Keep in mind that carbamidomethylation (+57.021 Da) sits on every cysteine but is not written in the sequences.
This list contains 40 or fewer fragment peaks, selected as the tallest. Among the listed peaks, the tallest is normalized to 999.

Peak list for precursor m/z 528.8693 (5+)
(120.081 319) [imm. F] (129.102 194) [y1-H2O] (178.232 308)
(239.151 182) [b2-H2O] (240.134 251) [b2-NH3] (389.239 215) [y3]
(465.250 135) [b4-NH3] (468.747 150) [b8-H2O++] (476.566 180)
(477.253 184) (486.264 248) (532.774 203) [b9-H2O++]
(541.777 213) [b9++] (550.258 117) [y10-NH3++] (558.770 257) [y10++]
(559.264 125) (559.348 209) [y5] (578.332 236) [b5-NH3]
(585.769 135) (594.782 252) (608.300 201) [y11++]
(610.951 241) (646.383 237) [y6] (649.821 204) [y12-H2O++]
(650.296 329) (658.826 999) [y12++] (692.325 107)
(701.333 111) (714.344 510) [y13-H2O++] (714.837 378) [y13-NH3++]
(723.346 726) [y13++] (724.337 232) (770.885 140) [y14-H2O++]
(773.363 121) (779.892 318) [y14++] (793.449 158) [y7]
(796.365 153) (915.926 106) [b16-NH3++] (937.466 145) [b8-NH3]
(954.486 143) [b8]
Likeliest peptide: QKPQITEEQLETVVADFSGLLEK and a calcium ion in place of two protons (+37.947 Da), position not fixed by the fragments
Assignment confidence: tentative, 40%

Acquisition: Protease: trypsin. Acquisition details: instrument Orbitrap Fusion Lumos, fragmentation HCD.